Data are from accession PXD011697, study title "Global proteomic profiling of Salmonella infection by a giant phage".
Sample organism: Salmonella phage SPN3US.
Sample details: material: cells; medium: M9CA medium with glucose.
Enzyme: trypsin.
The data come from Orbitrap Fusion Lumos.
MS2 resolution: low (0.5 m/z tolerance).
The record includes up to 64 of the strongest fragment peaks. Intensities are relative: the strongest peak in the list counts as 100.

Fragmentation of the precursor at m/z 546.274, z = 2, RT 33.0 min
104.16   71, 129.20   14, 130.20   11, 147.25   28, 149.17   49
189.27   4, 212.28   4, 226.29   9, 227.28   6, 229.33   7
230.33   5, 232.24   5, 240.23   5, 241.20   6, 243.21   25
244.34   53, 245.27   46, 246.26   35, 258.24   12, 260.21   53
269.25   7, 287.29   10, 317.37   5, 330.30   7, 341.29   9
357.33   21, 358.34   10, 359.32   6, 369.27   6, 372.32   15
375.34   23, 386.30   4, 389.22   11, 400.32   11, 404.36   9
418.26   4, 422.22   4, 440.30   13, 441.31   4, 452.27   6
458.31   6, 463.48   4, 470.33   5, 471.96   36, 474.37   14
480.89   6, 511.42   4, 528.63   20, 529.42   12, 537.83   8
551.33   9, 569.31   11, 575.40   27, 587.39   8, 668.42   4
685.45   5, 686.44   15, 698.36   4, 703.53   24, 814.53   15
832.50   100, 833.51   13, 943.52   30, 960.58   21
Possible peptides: {"MQEQTVEVK": 0.99}
Mods: none; Bonds covered: 8 of 8; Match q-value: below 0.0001; Protein match: Uncharacterized protein (SPN3US_0201, G5DEU4); Position in protein: 321-329; Neutral mass: 1090.533 Da; Residues whose order the peaks leave open: none
Fragment ions:
104.16   71 none, 129.20   14 y1-H2O, 130.20   11 none, 147.25   28 y1, 149.17   49 none
189.27   4 none, 212.28   4 none, 226.29   9 none, 227.28   6 none, 229.33   7 none
230.33   5 none, 232.24   5 a2, 240.23   5 none, 241.20   6 none, 243.21   25 b2-NH3
244.34   53 none, 245.27   46 none, 246.26   35 y2, 258.24   12 none, 260.21   53 b2
269.25   7 none, 287.29   10 none, 317.37   5 none, 330.30   7 none, 341.29   9 none
357.33   21 y3-H2O, 358.34   10 none, 359.32   6 none, 369.27   6 none, 372.32   15 b3-NH3
375.34   23 y3, 386.30   4 none, 389.22   11 b3, 400.32   11 none, 404.36   9 none
418.26   4 none, 422.22   4 none, 440.30   13 none, 441.31   4 none, 452.27   6 none
458.31   6 none, 463.48   4 none, 470.33   5 none, 471.96   36 y8-H2O++, 474.37   14 y4
480.89   6 y8++, 511.42   4 none, 528.63   20 none, 529.42   12 none, 537.83   8 none
551.33   9 none, 569.31   11 none, 575.40   27 y5, 587.39   8 none, 668.42   4 none
685.45   5 y6-H2O, 686.44   15 y6-NH3, 698.36   4 none, 703.53   24 y6, 814.53   15 y7-H2O
832.50   100 y7, 833.51   13 y7 isotope, 943.52   30 y8-NH3, 960.58   21 y8